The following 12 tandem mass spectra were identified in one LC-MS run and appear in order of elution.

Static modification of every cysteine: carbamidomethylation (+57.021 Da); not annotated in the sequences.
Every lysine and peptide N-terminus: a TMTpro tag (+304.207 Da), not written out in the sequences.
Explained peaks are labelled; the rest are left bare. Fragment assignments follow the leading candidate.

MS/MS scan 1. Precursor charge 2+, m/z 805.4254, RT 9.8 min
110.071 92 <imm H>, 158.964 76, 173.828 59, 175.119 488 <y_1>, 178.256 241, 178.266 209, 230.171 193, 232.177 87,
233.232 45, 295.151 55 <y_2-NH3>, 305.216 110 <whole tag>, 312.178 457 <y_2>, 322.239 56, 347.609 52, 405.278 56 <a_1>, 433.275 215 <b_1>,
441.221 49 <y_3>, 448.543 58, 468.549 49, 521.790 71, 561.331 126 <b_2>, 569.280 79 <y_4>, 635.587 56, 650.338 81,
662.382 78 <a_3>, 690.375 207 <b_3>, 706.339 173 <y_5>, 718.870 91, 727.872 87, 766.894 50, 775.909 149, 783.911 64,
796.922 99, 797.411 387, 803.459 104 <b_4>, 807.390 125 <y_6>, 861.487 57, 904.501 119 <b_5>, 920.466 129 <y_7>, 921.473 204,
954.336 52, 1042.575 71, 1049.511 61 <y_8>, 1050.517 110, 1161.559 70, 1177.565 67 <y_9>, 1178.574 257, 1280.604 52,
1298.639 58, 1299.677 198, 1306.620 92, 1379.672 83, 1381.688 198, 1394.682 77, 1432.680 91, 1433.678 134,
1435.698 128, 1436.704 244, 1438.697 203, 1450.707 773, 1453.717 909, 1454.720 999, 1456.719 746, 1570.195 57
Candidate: QQELTHQEHR 0.99
Protein: Vinculin (Vcl, Q64727); Precursor neutral mass: 1608.836 Da

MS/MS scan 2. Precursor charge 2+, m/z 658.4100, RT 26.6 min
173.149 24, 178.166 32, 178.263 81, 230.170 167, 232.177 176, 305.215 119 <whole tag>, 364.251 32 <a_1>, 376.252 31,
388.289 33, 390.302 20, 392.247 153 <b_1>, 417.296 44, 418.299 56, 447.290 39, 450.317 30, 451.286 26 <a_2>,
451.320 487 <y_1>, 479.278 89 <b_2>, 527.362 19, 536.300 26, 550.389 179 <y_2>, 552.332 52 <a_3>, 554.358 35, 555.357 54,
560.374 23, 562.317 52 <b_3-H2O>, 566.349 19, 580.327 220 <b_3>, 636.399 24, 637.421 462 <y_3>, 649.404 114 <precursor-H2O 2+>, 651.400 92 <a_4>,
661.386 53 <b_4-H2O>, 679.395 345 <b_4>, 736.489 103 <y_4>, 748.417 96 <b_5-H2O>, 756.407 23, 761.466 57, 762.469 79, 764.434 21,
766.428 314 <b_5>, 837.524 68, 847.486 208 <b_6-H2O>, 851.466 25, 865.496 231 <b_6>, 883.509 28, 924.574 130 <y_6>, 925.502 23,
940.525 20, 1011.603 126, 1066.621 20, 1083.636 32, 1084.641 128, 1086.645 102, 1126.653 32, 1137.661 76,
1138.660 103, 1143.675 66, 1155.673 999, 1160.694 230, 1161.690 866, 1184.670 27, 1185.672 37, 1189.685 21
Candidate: SSTVSVK 0.99
Precursor neutral mass: 1314.805 Da

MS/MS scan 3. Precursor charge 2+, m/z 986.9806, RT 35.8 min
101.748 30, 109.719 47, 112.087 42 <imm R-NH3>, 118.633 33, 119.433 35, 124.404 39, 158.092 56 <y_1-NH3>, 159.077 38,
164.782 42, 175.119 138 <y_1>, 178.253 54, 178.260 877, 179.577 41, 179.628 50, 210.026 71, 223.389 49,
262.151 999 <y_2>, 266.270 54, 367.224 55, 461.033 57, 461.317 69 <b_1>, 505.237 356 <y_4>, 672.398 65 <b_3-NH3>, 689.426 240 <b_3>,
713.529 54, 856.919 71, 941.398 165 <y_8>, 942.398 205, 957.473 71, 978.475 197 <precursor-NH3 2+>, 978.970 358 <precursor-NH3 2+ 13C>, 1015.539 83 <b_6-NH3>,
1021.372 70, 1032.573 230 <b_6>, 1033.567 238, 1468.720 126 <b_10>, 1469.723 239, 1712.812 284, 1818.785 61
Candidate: RLDVEDSSFDQDSR 0.90
Protein: Actin-binding LIM protein 2 (Ablim2, Q8BL65); Precursor neutral mass: 1971.947 Da

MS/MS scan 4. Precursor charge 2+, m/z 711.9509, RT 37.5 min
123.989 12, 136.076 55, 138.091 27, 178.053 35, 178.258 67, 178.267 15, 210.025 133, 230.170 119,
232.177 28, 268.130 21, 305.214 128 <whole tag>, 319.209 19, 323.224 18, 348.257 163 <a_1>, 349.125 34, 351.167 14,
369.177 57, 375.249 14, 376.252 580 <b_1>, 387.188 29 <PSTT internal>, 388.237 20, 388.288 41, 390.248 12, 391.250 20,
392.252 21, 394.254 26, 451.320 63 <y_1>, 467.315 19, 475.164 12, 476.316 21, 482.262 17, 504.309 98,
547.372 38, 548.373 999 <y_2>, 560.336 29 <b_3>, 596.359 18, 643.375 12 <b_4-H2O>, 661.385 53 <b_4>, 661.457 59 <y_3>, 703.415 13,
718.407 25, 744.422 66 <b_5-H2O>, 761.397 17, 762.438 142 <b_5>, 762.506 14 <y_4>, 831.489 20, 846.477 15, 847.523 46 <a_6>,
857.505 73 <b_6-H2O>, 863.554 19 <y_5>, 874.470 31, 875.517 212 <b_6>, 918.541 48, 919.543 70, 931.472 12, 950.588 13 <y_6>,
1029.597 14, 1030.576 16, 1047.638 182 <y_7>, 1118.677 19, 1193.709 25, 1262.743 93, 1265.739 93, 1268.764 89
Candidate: APSTTIPK 0.90
Protein: Nascent polypeptide-associated complex subunit alpha, muscle-specific form (Naca, P70670); Precursor neutral mass: 1421.887 Da

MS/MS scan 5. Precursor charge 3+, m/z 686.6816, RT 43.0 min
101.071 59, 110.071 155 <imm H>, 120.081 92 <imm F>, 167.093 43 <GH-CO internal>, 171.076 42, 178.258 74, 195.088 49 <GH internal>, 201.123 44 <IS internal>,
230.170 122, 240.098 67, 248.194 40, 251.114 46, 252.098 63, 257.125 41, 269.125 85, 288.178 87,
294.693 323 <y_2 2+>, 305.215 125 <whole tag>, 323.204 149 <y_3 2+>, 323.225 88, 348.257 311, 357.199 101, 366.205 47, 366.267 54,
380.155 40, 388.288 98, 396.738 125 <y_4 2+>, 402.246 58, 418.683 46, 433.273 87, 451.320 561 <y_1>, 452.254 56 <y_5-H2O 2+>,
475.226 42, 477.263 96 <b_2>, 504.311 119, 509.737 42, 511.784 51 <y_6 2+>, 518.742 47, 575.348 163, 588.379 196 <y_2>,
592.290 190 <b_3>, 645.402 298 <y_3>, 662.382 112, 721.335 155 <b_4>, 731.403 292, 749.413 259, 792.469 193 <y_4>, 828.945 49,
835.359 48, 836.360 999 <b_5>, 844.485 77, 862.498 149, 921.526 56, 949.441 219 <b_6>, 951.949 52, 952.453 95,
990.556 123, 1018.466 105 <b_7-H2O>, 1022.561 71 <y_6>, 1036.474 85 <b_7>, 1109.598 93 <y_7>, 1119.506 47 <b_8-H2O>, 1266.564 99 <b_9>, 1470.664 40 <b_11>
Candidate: GDDEDISTEFGHK 0.99
Protein: Histidine-rich calcium-binding protein (Hrc, Q9WVE4); Precursor neutral mass: 2057.023 Da

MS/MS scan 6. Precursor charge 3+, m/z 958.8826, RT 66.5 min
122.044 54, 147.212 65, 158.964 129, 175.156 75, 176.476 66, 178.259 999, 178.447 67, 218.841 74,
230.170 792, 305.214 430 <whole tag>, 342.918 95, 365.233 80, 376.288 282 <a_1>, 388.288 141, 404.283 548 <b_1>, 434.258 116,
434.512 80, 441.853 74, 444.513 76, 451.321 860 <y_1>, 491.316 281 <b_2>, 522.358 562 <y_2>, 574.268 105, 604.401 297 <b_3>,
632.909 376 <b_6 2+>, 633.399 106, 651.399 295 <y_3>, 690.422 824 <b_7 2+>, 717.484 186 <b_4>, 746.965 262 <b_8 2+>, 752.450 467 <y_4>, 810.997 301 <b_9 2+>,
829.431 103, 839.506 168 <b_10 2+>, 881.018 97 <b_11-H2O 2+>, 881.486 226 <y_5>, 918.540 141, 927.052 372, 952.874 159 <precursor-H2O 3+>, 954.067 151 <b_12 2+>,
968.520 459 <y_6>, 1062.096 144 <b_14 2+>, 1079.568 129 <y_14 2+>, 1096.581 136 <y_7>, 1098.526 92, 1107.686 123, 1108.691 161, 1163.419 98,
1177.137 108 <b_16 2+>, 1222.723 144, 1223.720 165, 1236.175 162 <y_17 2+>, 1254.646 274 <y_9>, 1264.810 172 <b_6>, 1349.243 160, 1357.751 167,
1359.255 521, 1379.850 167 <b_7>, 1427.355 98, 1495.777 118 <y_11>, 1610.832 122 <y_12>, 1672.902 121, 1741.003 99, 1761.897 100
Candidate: VSLLKDDLQGTQSETEAK 0.99
Protein: Sarcolemmal membrane-associated protein (Slmap, Q3URD3); Precursor neutral mass: 2873.626 Da

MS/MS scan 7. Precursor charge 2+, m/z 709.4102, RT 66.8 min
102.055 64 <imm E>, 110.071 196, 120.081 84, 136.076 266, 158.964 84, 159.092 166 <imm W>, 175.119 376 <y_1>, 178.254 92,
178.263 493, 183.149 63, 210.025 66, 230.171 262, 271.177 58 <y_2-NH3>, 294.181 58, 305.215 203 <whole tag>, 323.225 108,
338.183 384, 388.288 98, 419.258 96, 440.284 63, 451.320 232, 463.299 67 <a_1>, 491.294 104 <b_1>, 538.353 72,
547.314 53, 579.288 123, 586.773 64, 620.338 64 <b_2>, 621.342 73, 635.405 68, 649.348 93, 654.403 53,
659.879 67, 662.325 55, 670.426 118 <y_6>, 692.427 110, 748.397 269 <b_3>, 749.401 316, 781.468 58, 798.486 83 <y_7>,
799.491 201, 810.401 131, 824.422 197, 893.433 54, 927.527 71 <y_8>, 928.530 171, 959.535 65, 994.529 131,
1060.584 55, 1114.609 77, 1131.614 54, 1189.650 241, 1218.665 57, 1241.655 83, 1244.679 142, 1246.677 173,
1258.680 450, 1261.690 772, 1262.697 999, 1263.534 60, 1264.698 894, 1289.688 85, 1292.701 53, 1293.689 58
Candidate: WEQPLTALR 0.90
Protein: Ubiquinone biosynthesis protein COQ4 homolog, mitochondrial (Coq4, Q8BGB8); Precursor neutral mass: 1416.806 Da

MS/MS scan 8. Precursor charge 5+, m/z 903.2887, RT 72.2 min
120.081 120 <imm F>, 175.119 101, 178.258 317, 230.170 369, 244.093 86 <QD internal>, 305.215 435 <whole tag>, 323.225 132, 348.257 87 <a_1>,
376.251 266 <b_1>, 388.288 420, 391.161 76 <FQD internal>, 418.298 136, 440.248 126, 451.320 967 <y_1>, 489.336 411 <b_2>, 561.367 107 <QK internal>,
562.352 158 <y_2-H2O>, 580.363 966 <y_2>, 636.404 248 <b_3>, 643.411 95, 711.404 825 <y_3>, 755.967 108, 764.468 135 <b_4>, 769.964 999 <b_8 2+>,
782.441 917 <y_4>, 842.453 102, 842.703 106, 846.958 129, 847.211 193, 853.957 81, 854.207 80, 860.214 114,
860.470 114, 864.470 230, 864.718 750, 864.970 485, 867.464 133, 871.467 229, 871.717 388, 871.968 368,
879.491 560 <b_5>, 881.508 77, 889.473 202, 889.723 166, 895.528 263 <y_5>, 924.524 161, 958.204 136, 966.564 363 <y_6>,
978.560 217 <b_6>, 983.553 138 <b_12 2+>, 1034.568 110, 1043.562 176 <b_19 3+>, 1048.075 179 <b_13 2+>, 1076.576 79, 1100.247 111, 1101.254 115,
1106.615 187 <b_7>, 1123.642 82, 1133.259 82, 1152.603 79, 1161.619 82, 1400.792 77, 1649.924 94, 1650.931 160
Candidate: ALFQDVQKPSQDEWGKTQEAM(+15.99)EAALAMEK 0.99
Precursor neutral mass: 4511.407 Da

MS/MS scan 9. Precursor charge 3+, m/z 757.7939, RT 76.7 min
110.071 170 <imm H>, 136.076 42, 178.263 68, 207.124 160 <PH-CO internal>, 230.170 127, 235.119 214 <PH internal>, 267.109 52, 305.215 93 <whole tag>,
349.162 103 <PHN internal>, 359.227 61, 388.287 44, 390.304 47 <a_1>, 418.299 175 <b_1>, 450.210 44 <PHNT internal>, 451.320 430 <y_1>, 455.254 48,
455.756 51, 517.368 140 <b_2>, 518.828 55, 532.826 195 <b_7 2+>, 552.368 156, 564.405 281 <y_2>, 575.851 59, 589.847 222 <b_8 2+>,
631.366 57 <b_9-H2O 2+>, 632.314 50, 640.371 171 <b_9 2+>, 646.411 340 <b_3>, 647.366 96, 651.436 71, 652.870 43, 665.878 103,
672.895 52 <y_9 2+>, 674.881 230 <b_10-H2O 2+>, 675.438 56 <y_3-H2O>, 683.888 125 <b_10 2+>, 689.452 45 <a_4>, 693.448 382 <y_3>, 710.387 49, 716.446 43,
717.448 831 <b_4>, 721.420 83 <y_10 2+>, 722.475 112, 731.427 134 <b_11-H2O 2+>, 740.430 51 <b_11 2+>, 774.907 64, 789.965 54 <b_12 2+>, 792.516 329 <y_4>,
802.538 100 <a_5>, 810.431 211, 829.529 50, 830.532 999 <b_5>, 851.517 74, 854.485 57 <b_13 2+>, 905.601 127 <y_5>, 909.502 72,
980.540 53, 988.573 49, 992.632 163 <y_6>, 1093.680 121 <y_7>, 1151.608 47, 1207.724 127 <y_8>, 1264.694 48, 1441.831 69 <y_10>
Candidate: LVEALPHNTSLVELK 0.99
Protein: Tropomodulin-1 (Tmod1, P49813); Precursor neutral mass: 2270.360 Da
Probable co-eluting peptide: NLDYVATSIHEAVTK, charge 3, m/z 757.10; its peaks: 552.368: y_2; 647.366: b_3; 651.436: y_3; 722.475: y_4; 810.431: b_4; 851.517: y_5; 909.502: b_5; 980.540: b_6; 988.573: y_6

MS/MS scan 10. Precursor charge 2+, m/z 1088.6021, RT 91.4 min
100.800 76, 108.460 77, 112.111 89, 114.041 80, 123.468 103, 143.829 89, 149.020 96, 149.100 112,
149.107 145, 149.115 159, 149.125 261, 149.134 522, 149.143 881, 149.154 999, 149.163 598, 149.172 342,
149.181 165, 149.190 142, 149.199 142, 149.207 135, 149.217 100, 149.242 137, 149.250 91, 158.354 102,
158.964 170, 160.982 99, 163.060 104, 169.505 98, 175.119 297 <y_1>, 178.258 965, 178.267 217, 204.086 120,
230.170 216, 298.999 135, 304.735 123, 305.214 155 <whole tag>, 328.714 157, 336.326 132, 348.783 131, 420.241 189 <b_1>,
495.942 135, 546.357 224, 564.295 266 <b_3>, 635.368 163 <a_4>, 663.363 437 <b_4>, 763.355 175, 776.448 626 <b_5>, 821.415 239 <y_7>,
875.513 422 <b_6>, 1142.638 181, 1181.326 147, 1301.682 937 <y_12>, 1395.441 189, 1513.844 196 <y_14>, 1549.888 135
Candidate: DGSVLVPAALQPYLGTDR 0.90
Protein: Serine--tRNA ligase, mitochondrial (Sars2, Q9JJL8); Precursor neutral mass: 2175.190 Da

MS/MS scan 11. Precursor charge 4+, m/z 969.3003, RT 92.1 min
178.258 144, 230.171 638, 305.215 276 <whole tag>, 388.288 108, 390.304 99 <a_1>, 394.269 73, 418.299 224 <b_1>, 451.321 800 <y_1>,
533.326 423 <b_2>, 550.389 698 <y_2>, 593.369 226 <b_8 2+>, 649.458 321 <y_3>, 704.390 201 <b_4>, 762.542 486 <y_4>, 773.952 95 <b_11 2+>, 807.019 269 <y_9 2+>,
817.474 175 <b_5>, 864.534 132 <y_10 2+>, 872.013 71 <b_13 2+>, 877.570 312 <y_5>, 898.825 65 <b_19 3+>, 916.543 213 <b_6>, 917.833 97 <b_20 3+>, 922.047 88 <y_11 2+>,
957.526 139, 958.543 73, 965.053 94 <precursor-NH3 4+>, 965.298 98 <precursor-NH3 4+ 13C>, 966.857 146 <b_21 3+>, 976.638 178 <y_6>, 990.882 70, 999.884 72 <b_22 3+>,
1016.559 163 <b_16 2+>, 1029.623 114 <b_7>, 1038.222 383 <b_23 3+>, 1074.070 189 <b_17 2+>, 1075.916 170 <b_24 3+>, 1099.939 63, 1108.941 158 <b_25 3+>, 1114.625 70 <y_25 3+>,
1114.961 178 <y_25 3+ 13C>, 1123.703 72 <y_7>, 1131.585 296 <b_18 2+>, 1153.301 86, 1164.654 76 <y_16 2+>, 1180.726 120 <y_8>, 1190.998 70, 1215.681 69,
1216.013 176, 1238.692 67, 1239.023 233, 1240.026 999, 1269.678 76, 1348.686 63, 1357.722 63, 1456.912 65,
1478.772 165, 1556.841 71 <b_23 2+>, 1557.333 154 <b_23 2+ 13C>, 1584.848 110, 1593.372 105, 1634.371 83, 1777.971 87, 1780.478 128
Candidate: IDGNLVIRPYTPVSSDDDKGFVDLVVK 0.99
Protein: NADH-cytochrome b5 reductase 3 (Cyb5r3, Q9DCN2); Precursor neutral mass: 3873.172 Da

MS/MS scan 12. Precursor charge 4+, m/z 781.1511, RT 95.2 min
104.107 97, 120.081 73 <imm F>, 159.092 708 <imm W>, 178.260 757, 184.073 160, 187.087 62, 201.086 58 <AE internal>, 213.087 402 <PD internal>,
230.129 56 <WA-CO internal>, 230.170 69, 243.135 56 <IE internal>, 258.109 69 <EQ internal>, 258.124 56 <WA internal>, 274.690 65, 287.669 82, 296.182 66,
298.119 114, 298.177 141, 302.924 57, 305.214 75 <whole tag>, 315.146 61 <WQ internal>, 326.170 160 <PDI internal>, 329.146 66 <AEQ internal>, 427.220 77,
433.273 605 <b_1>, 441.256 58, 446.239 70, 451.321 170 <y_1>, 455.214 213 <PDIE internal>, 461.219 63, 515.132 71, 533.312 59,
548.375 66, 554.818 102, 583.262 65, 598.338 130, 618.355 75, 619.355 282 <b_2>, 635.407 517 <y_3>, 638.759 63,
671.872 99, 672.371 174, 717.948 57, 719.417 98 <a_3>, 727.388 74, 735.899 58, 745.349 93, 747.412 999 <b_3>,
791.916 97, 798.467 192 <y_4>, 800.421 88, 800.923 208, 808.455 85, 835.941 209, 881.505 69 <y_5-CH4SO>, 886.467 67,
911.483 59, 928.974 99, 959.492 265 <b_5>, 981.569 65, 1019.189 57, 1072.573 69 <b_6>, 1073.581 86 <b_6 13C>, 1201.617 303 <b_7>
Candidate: QWQPDIEWAEQFSGAVM(+15.99)YPSK 0.90
Protein: NADH dehydrogenase [ubiquinone] iron-sulfur protein 2, mitochondrial (Ndufs2, Q91WD5); Precursor neutral mass: 3120.575 Da

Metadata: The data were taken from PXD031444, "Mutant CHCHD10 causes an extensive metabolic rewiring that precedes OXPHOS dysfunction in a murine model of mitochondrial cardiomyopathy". The sample was taken from Mus musculus. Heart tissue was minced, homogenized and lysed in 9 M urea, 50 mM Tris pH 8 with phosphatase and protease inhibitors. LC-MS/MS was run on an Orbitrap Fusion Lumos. Experimental condition: material: heart. The digesting enzyme was trypsin. Mass spectrometer: Orbitrap Fusion Lumos. Fragmentation method: HCD.